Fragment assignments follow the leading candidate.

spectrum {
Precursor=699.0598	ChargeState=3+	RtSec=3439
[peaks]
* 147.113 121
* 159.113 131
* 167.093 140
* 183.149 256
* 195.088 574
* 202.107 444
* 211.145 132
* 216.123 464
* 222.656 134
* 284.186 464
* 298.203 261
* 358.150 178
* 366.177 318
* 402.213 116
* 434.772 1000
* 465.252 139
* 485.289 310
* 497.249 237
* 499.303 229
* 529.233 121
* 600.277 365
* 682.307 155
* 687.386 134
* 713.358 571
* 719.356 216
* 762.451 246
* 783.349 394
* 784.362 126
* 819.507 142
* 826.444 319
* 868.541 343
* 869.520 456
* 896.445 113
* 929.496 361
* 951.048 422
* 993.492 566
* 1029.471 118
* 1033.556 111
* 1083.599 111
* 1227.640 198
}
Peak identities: {"222.656": "y(3)^2+ +RIR", "868.541": "y(7)", "434.772": "y(7)^2+", "762.451": "y(13)^2+", "869.520": "y(15)^2+ +TI", "951.048": "y(16)^2+ +Y", "195.088": "b(2) +GH", "358.150": "b(3) +Y", "1227.640": "b(11)", "826.444": "b(15)^2+", "167.093": "a(2)"}
Peptide call: GHYTIGKEIIDPVLDRIR
Probability correct: 0.90
Error: -0.5 ppm
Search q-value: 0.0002
Source protein: Tubulin alpha-4A chain (Tuba4a, P68368)
Location: 106-123
Protein's organism: Mus musculus
Precursor neutral mass: 2094.158 Da

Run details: Sampled organism(s): Mus musculus. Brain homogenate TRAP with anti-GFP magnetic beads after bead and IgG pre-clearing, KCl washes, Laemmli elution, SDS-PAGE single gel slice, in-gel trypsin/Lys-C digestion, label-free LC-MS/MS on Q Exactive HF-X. Digestion enzyme: trypsin. Fragmentation type: HCD.